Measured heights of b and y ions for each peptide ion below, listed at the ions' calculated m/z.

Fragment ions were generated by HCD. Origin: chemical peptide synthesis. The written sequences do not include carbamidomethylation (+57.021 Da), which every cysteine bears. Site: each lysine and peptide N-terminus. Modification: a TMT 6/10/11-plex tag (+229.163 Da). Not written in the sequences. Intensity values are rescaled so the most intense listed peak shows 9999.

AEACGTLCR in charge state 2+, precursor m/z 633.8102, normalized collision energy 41
<pre>
175.119 : 8700 "y1"
301.207 : 4799 "b1"
335.150 : 1500 "y2"
430.250 : 6498 "b2"
448.234 : 1400 "y3"
501.287 : 4499 "b3"
549.281 : 300 "y4"
606.303 : 2300 "y5"
661.318 : 4099 "b4"
718.339 : 5600 "b5"
766.333 : 1999 "y6"
819.387 : 9999 "b6"
837.371 : 7299 "y7"
932.471 : 2500 "b7"
966.413 : 3501 "y8"
</pre>

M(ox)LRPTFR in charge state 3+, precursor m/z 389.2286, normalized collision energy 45
<pre>
175.119 : 9101 "y1"
260.648 : 1100 "y4++"
322.187 : 3501 "y2"
338.698 : 700 "y5++"
377.206 : 1400 "b1"
395.240 : 1300 "y6++"
422.749 : 500 "b5++"
423.235 : 3999 "y3"
520.288 : 9999 "y4"
743.444 : 300 "b4"
</pre>

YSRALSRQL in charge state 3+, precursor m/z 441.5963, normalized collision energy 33
<pre>
132.102 : 2700 "y1"
252.150 : 300 "y4++"
260.160 : 900 "y2"
308.692 : 400 "y5++"
318.687 : 9599 "b3++"
344.211 : 200 "y6++"
354.206 : 1700 "b4++"
393.234 : 3701 "b1"
410.748 : 4399 "b5++"
454.264 : 4499 "b6++"
465.778 : 1600 "y8++"
480.266 : 2400 "b2"
503.294 : 9999 "y4"
532.314 : 4699 "b7++"
616.378 : 3401 "y5"
687.415 : 3601 "y6"
</pre>

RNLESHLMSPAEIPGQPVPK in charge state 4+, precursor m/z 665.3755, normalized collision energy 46
<pre>
237.168 : 700 "y2++"
371.724 : 200 "b4++"
376.276 : 2800 "y1"
386.271 : 400 "b1"
415.240 : 400 "b5++"
465.585 : 200 "b10+++"
473.328 : 9999 "y2"
483.770 : 4499 "b6++"
540.312 : 2900 "b7++"
572.397 : 200 "y3"
605.832 : 1300 "b8++"
649.348 : 1100 "b9++"
669.450 : 1000 "y4"
697.874 : 300 "b10++"
733.393 : 600 "b11++"
742.441 : 500 "b4"
797.914 : 600 "b12++"
829.473 : 500 "b5"
966.532 : 400 "b6"
1079.616 : 200 "b7"
</pre>

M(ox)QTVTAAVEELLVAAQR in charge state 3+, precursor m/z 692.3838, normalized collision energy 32
<pre>
175.119 : 2099 "y1"
303.178 : 1300 "y2"
374.215 : 3601 "y3"
445.252 : 6601 "y4"
544.320 : 9999 "y5"
657.404 : 7997 "y6"
705.380 : 3100 "b4"
770.488 : 3401 "y7"
806.428 : 1000 "b5"
877.465 : 3000 "b6"
899.531 : 3401 "y8"
948.502 : 7402 "b7"
1028.573 : 4599 "y9"
1047.571 : 2800 "b8"
1127.642 : 1700 "y10"
1305.656 : 800 "b10"
</pre>

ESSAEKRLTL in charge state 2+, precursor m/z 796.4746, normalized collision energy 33
<pre>
359.213 : 6000 "b1"
430.300 : 4899 "y5++"
446.245 : 1700 "b2"
502.335 : 1400 "y4"
530.340 : 900 "y7++"
533.277 : 1200 "b3"
573.856 : 800 "y8++"
604.314 : 1400 "b4"
617.372 : 9701 "y9++"
623.861 : 8998 "b7++"
680.403 : 4099 "b8++"
730.927 : 9999 "b9++"
733.357 : 9301 "b5"
859.593 : 9398 "y5"
1146.704 : 1300 "y8"
1233.736 : 4599 "y9"
</pre>

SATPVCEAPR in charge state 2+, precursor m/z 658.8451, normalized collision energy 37
<pre>
175.119 : 3000 "y1"
272.172 : 3401 "y2"
317.202 : 4099 "b1"
343.209 : 9701 "y3"
388.239 : 4899 "b2"
414.705 : 300 "y7++"
465.229 : 100 "y8++"
472.251 : 900 "y4"
489.287 : 9999 "b3"
632.282 : 1100 "y5"
685.408 : 7201 "b5"
731.350 : 500 "y6"
828.403 : 8598 "y7"
845.439 : 2800 "b6"
929.451 : 3000 "y8"
974.481 : 6498 "b7"
1000.488 : 4099 "y9"
1045.519 : 4299 "b8"
</pre>

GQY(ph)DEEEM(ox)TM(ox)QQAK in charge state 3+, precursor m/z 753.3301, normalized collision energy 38
<pre>
376.276 : 6601 "y1"
415.250 : 1000 "b2"
425.736 : 600 "y5++"
447.313 : 9999 "y2"
575.371 : 5698 "y3"
658.280 : 1000 "b3"
703.430 : 4299 "y4"
773.307 : 4899 "b4"
850.465 : 700 "y5"
902.349 : 4199 "b5"
1031.392 : 4499 "b6"
1160.435 : 4699 "b7"
1307.470 : 800 "b8"
</pre>

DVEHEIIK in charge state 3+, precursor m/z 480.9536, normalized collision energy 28
<pre>
245.184 : 200 "y2++"
345.197 : 300 "b1"
355.687 : 5497 "b4++"
376.276 : 2900 "y1"
420.208 : 9999 "b5++"
434.776 : 600 "y5++"
444.266 : 200 "b2"
476.750 : 2700 "b6++"
489.360 : 5400 "y2"
533.293 : 400 "b7++"
548.832 : 100 "y7++"
573.308 : 3300 "b3"
602.444 : 3501 "y3"
710.367 : 900 "b4"
731.486 : 1400 "y4"
839.410 : 300 "b5"
</pre>

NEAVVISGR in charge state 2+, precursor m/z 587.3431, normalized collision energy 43
<pre>
175.119 : 5800 "y1"
232.140 : 1500 "y2"
319.172 : 1700 "y3"
344.213 : 3000 "b1"
432.257 : 1500 "y4"
473.256 : 4599 "b2"
531.325 : 1400 "y5"
544.293 : 7797 "b3"
630.393 : 1000 "y6"
643.361 : 9999 "b4"
701.430 : 2400 "y7"
742.430 : 5097 "b5"
830.473 : 900 "y8"
855.514 : 600 "b6"
942.546 : 100 "b7"
</pre>

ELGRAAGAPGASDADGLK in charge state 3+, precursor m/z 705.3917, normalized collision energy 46
<pre>
343.213 : 2300 "b4++"
359.213 : 6098 "b1"
376.276 : 9999 "y1"
378.732 : 300 "b5++"
414.250 : 400 "b6++"
442.761 : 1500 "b7++"
472.297 : 2800 "b2"
478.280 : 1200 "b8++"
489.360 : 1500 "y2"
526.806 : 1100 "b9++"
529.318 : 1899 "b3"
546.381 : 8998 "y3"
555.317 : 1899 "b10++"
580.311 : 300 "y10++"
590.835 : 800 "b11++"
634.351 : 500 "b12++"
661.408 : 1899 "y4"
685.419 : 600 "b4"
691.865 : 3200 "b13++"
727.383 : 400 "b14++"
732.445 : 1899 "y5"
784.897 : 1400 "b15++"
813.408 : 300 "b16++"
827.494 : 200 "b6"
847.472 : 500 "y6"
884.515 : 800 "b7"
934.504 : 600 "y7"
955.552 : 800 "b8"
1005.541 : 200 "y8"
1062.563 : 400 "y9"
1109.626 : 300 "b10"
1159.616 : 400 "y10"
1382.723 : 500 "b13"
</pre>